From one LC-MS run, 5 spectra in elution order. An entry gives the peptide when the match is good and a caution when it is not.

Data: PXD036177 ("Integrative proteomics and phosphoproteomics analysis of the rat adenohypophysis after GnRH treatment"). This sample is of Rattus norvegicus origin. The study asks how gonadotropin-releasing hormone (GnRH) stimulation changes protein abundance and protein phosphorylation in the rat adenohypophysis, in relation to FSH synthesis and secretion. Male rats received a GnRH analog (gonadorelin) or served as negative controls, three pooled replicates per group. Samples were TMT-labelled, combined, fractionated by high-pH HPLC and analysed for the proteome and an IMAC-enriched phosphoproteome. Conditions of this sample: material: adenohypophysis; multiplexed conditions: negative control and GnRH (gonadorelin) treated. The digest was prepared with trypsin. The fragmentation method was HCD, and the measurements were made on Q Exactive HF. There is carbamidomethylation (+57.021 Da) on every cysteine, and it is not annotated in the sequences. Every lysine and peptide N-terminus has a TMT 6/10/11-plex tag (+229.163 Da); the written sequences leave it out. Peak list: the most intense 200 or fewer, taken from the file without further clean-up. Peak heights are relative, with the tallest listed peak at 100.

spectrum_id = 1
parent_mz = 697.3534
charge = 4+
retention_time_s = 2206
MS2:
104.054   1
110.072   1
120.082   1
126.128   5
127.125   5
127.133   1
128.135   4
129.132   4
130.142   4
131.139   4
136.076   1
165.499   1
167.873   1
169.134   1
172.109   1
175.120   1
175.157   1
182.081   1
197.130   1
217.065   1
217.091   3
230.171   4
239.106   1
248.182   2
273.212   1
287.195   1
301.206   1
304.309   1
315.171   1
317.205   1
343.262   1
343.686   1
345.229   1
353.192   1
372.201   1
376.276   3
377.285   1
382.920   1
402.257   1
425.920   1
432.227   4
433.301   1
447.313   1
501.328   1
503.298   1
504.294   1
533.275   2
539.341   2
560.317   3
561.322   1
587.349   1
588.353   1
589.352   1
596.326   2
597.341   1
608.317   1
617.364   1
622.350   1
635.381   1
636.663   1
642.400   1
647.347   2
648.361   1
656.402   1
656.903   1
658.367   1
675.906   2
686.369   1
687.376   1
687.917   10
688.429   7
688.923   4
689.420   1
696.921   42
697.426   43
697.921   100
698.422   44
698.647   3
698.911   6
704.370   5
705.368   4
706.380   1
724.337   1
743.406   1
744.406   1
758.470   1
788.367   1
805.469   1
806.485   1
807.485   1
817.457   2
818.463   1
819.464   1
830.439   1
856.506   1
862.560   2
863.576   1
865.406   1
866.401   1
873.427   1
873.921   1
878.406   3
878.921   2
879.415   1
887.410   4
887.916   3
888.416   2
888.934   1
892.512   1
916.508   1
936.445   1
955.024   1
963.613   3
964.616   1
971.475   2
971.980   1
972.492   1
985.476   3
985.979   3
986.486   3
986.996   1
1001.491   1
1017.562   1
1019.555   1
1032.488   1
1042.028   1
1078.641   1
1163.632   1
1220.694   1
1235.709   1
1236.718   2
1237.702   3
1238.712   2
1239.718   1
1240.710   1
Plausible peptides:
1. GPPDFSSDEEREPTPVLGSGASVGR[Methyl]: 85%
2. other: 15%
Calculated monoisotopic mass: 2785.3722 Da
Species: Rattus norvegicus
Measured neutral mass: 2785.384 Da
Assignments:
y3	345.229
y5	503.298
y6	560.317
y7	647.347
y8	704.370
y9	817.457
y10	916.508
b1	287.195
b4	596.326
b5	743.406
b6	830.439
b8	1032.488
b12^2	788.367
b14^2	887.410
b16^2	985.476
b17^2	1042.028
y1-NH3	172.109
y7-H2O^2	315.171
y8-H2O	686.369
y8-H2O^2	343.686
y13-H2O^2	597.341
b14-H2O^2	878.406
imm F	120.082
whole tag	230.171
tag reporter	126.128
tag reporter	127.125
tag reporter	127.133
tag reporter	128.135
tag reporter	129.132
tag reporter	130.142
tag reporter	131.139
y6 isotope	561.322
y8-H2O isotope	687.376
y8 isotope	705.368
b5 isotope	744.406
y9 isotope	818.463
y9 2nd isotope	819.464
b14^2 isotope	887.916
b14^2 2nd isotope	888.416
b16^2 isotope	985.979
b16^2 2nd isotope	986.486
b16^2 3rd isotope	986.996

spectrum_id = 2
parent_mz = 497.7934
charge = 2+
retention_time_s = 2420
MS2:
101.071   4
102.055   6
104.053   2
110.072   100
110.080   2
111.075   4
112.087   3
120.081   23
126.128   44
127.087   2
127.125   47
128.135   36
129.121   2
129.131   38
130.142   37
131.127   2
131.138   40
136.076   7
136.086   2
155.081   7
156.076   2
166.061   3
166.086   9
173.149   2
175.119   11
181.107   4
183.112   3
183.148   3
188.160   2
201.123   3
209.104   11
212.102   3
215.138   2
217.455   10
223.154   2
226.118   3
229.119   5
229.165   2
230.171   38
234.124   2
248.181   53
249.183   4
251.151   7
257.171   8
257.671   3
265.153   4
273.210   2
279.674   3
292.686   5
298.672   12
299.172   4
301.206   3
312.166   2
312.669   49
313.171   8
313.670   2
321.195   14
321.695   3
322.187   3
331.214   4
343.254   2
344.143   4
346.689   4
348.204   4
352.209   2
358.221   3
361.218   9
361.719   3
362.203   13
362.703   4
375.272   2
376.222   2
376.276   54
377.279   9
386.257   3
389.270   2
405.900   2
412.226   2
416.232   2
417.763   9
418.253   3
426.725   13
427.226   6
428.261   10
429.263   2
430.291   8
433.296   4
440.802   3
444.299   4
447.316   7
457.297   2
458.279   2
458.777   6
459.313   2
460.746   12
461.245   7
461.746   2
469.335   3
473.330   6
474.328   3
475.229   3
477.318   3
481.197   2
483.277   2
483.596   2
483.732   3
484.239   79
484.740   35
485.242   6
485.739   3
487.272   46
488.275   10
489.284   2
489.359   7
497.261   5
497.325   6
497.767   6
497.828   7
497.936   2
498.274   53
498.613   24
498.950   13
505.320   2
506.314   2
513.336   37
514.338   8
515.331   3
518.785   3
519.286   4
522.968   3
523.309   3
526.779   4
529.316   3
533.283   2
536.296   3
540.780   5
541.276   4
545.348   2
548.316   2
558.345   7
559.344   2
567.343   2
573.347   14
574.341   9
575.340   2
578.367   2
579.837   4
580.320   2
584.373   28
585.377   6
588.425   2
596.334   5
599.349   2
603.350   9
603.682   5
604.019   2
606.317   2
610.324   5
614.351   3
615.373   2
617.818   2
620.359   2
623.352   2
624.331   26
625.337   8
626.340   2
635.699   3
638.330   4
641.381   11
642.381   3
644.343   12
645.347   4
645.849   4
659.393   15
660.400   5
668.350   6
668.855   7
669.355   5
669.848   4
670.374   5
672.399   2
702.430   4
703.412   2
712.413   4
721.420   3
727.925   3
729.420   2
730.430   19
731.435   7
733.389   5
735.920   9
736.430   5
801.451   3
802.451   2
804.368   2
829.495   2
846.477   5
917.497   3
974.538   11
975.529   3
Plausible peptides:
1. TVQTAVF: 55%
2. other: 45%
Measured neutral mass: 993.572 Da
Assignments:
y1	166.086
y2	265.153
b1	331.214
b2	430.291
b3	558.345
b4	659.393
b5	730.430
b6	829.495
b4-H2O	641.381
b5-H2O	712.413
a5	702.430
imm Q	101.071
imm F	120.081
whole tag	230.171
tag reporter	126.128
tag reporter	127.125
tag reporter	128.135
tag reporter	129.131
tag reporter	130.142
tag reporter	131.138
b3 isotope	559.344
b4-H2O isotope	642.381
b4 isotope	660.400
b5 isotope	731.435

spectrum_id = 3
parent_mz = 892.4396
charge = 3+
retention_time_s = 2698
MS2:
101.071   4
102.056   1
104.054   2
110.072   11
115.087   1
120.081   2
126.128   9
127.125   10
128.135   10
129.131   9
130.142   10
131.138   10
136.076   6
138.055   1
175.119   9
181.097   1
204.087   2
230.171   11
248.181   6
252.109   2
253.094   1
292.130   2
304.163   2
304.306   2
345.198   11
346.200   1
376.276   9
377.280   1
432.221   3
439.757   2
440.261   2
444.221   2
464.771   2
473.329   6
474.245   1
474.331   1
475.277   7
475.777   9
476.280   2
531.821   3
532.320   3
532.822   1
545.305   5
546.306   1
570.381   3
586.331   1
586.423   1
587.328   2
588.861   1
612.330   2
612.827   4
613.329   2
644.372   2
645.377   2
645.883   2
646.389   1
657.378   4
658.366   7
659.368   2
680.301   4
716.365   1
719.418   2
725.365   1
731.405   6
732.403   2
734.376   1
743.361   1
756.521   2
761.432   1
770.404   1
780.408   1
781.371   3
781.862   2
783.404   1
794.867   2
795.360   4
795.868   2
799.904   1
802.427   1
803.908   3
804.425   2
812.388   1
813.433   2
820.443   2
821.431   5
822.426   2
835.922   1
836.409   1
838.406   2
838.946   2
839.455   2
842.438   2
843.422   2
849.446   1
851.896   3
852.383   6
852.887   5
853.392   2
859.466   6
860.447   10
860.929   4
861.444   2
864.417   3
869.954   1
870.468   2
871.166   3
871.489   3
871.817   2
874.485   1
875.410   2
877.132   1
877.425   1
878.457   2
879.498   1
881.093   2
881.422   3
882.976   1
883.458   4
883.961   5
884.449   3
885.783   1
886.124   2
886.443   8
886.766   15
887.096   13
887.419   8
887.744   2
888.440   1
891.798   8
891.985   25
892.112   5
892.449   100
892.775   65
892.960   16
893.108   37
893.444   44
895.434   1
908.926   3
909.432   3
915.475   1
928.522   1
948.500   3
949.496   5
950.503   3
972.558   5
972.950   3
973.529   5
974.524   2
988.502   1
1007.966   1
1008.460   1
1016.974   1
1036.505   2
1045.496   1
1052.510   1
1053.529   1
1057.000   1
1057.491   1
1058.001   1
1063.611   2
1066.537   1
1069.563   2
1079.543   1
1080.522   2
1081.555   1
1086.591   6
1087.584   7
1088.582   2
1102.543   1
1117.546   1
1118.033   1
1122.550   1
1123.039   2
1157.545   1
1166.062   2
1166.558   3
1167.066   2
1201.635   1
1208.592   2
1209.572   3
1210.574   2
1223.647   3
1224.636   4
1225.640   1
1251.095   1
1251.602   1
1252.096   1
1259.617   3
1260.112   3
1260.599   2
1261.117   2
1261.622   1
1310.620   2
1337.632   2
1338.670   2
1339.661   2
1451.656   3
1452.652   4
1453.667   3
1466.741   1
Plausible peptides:
1. N[Deamidated]ELAYQMEQDHNLQSVLQER: 99%
Calculated monoisotopic mass: 2674.2860 Da
Species: Rattus norvegicus
Measured neutral mass: 2674.297 Da
Assignments:
y1	175.119
y2	304.163
y3	432.221
y4	545.305
y5	644.372
y6	731.405
y7	859.466
y8	972.558
y9	1086.591
y10	1223.647
y10^2	612.330
y11	1338.670
y12	1466.741
y19^2	1166.062
b1	345.198
b2	474.245
b3	587.328
b4	658.366
b5	821.431
b6	949.496
b7	1080.522
b8	1209.572
b9	1337.632
b10	1452.652
b11^2	795.360
b12^2	852.383
b13^2	908.926
b14^2	972.950
b17^2	1122.550
b19^2	1251.095
y7-NH3	842.438
y9-NH3	1069.563
y12-NH3^2	725.365
y19-NH3^2	1157.545
b15-NH3^2	1007.966
b16-H2O^2	1057.000
parent-H2O^3	886.443
parent-NH3^3	886.766
internal-HN	252.109
internal-DH	253.094
internal-YQ	292.130
imm Q	101.071
imm E	102.056
imm M	104.054
imm H	110.072
imm Y	136.076
whole tag	230.171
tag reporter	126.128
tag reporter	127.125
tag reporter	128.135
tag reporter	129.131
tag reporter	130.142
tag reporter	131.138
b1 isotope	346.200
y4 isotope	546.306
y5 isotope	645.377
b4 isotope	659.368
y6 isotope	732.403
b11^2 isotope	795.868
b12^2 isotope	852.887
b12^2 2nd isotope	853.392
parent-NH3^3 isotope	887.096
b13^2 isotope	909.432
b6 isotope	950.503
b15-NH3^2 isotope	1008.460
y19^2 isotope	1166.558
y19^2 2nd isotope	1167.066
b8 isotope	1210.574
b19^2 isotope	1251.602
b19^2 2nd isotope	1252.096
b10 isotope	1453.667

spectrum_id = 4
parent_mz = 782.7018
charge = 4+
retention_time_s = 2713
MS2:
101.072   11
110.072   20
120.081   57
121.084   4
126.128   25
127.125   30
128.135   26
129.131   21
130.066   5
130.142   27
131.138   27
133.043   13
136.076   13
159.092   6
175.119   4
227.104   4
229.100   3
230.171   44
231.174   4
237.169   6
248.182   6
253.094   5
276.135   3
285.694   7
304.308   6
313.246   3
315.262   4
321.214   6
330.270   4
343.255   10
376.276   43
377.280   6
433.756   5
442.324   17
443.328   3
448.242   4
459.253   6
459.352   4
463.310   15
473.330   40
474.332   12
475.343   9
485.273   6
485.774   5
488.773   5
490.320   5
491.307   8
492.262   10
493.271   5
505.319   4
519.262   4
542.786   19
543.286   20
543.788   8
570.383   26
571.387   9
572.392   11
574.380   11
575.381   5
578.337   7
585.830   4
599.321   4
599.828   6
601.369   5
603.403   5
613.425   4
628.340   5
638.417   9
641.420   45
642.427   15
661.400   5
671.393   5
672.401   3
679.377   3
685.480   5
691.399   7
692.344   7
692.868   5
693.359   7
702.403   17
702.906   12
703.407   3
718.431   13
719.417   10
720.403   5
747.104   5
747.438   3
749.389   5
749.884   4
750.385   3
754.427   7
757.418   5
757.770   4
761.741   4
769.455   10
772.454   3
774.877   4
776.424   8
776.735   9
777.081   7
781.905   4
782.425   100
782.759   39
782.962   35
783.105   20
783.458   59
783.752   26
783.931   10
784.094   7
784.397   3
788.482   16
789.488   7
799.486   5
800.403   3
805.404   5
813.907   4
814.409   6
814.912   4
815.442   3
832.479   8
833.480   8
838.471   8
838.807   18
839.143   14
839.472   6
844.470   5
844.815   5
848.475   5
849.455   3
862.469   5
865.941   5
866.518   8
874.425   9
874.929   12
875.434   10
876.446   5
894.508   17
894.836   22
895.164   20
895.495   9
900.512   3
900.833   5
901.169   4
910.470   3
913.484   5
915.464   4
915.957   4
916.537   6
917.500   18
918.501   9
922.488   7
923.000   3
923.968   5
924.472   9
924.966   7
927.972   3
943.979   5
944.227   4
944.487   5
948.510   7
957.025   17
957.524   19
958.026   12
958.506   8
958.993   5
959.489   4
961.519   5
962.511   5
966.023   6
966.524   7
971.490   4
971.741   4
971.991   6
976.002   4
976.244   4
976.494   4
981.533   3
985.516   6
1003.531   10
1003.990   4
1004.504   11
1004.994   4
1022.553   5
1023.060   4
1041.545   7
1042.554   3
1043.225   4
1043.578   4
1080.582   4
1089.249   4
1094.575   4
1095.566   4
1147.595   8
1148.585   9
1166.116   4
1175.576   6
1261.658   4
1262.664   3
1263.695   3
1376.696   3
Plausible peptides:
1. M[Oxidation]VNVVEEKPTQNSLNGNLLVPK selected as M+1: 70%
2. M[Oxidation]VNVVEEKPTQNSLN[Deamidated]GNLLVPK: 15%
3. other: 15%
The 1 Da shift has two readings: isotope or deamidation.
Species: Rattus norvegicus
Measured neutral mass: 3126.778 Da (M+1 peak)
Assignments (best match):
y1	376.276
y2	473.330
y2^2	237.169
y3	572.392
y4	685.480
b6	917.500
b8^2	702.403
b12^2	922.488
b13^2	966.023
b14^2	1022.553
b12-H2O^2	913.484
b13-H2O^2	957.025
imm Q	101.072
whole tag	230.171
tag reporter	126.128
tag reporter	127.125
tag reporter	128.135
tag reporter	129.131
tag reporter	130.142
tag reporter	131.138
whole tag isotope	231.174
y1 isotope	377.280
y2 isotope	474.332
b8^2 isotope	702.906
b8^2 2nd isotope	703.407
b6 isotope	918.501
b13-H2O^2 isotope	957.524
b13-H2O^2 2nd isotope	958.026
b13^2 isotope	966.524
b14^2 isotope	1023.060

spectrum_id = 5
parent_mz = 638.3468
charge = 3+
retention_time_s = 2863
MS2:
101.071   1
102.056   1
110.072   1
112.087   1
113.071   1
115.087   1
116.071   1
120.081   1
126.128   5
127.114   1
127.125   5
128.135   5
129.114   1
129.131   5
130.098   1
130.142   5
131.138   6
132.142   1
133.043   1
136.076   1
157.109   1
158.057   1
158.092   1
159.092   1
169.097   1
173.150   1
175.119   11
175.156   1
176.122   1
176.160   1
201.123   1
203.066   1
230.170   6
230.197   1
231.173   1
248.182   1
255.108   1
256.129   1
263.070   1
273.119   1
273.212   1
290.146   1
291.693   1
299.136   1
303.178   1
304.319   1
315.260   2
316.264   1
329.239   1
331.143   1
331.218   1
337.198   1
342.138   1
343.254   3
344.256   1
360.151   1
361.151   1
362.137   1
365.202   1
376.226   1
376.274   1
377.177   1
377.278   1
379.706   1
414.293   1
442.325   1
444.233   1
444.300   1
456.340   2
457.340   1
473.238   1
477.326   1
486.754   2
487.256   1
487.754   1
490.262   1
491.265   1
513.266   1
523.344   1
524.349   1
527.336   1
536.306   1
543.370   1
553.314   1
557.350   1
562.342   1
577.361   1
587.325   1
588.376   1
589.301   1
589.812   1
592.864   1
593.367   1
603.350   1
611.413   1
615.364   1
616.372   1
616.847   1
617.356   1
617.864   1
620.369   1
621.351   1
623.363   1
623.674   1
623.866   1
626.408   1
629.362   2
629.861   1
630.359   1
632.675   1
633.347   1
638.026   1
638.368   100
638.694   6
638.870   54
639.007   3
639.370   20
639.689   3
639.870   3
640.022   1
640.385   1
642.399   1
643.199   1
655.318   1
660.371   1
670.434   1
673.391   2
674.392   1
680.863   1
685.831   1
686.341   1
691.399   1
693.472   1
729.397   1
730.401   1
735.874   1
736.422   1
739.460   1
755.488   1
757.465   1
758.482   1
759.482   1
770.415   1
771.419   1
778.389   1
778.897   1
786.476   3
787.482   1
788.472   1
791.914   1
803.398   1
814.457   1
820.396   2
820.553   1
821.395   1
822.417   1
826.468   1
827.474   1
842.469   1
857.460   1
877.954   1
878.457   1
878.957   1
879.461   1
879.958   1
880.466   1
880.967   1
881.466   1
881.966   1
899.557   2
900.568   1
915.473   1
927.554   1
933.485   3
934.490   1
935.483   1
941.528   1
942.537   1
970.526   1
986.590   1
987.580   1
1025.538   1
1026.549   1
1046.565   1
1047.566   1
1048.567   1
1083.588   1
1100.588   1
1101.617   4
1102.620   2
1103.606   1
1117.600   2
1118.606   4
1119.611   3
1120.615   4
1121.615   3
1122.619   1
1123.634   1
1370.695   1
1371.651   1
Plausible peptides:
1. TIVPWDVDTVCK with a sodium ion in place of a proton (+21.982 Da); the site is not settled: 30%
2. other: 70%
Measured neutral mass: 1912.019 Da
Assignments:
y1	376.274
y2	536.306
y4	736.422
y6^2	486.754
y9^2	685.831
y11^2	791.914
b1	331.218
b2	444.300
b3	543.370
b6	941.528
parent-NH3^3	632.675
imm C(cam)	133.043
imm W	159.092
whole tag	230.170
tag reporter	126.128
tag reporter	127.125
tag reporter	128.135
tag reporter	129.131
tag reporter	130.142
tag reporter	131.138
tag reporter isotope	132.142
whole tag isotope	231.173
y1 isotope	377.278
y6^2 isotope	487.256
y6^2 2nd isotope	487.754
b6 isotope	942.537